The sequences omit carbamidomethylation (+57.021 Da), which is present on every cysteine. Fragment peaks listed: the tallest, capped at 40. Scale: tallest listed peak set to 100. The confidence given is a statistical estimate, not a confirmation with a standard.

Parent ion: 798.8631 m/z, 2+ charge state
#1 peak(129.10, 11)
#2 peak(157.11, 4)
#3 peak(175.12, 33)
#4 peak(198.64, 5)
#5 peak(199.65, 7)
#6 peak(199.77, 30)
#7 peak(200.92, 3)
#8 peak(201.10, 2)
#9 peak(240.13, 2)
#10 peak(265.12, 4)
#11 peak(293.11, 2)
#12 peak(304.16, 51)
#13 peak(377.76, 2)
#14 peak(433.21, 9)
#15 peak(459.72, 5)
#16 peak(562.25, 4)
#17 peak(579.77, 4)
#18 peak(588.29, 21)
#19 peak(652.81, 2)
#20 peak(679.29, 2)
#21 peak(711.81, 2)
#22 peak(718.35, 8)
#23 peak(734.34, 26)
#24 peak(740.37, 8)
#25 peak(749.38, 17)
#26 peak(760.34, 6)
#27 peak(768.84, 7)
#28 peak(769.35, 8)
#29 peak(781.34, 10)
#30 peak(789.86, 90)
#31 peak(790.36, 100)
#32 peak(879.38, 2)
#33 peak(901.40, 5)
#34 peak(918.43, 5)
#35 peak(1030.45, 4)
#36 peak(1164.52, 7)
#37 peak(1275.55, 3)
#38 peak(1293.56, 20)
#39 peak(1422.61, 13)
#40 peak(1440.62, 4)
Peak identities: y1 = 175.12; y2 = 304.16; y3 = 433.21; y4 = 562.25; y5 = 718.35; y7 = 918.43; y7²⁺ = 459.72; y9²⁺ = 588.29; y10²⁺ = 652.81; y11²⁺ = 734.34; b2 = 293.11; b5 = 679.29; b7 = 879.38; b9 = 1164.52; b10 = 1293.56; b11 = 1422.61; b11²⁺ = 711.81; y1-H2O = 157.11; y7-NH3 = 901.40; y8-NH3 = 1030.45; y9-NH3²⁺ = 579.77; b10-H2O = 1275.55; a2 = 265.12; parent-H2O²⁺ = 789.86; parent-NH3²⁺ = 790.36
Peptide call: EYEKEAEREEER
ID confidence: very high
Formula: C65H101N19O28 | Theoretical neutral mass: 1595.7063 Da | Matched intensity: 78% | Backbone bonds with an ion: 9 of 11 | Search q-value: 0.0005 | Source protein: RNA-binding protein 25 (RBM25, P49756) | Location: 474-485 | Taxon: Homo sapiens | Neutral mass: 1595.712 Da | Order taken from the database: K4-E5, A6-E7

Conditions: Source organism: Homo sapiens. Recorded for this sample: strain: A375 melanoma cell line; material: cells; extract: streptavidin enrichment of biotinylated proteins. The protease here was trypsin. MS instrument: Q Exactive | fragmentation: HCD.